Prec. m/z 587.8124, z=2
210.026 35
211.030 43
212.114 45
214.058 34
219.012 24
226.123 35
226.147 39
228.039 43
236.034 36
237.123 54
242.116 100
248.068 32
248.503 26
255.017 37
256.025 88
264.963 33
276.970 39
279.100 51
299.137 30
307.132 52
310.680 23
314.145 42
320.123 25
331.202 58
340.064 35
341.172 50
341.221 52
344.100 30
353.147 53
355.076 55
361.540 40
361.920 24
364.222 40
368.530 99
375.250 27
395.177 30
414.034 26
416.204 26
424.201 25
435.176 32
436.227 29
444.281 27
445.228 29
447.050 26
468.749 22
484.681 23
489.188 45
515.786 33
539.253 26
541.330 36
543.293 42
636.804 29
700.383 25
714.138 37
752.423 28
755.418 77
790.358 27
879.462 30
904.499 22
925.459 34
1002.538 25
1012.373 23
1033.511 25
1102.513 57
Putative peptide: ATSYPNPLPSK (probable)
PTMs: none
Chemical formula: C53H83N13O17
Mass error: +6.2 ppm
Intensity explained: 13%
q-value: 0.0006
Protein match: Probable serine/threonine-protein kinase KKQ8 (KKQ8, P36004)
Location: 210-220
Order taken from the database: A1-T2, S3-Y4, P5-N6, P9-K11
What each peak is: b3-H2O (242.116) | y3 (331.202) | y4 (444.281) | y5 (541.330) | y10-H2O^2 (543.293) | y7 (752.423) | y9 (1002.538)

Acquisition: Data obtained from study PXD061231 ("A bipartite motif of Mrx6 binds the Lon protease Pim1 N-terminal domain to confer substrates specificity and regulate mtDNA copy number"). organism=Saccharomyces cerevisiae. Experimental condition: material: mitochondria. Protease: trypsin. Analysis was carried out on impact II. Note that fragments of known charge are reported as if singly charged.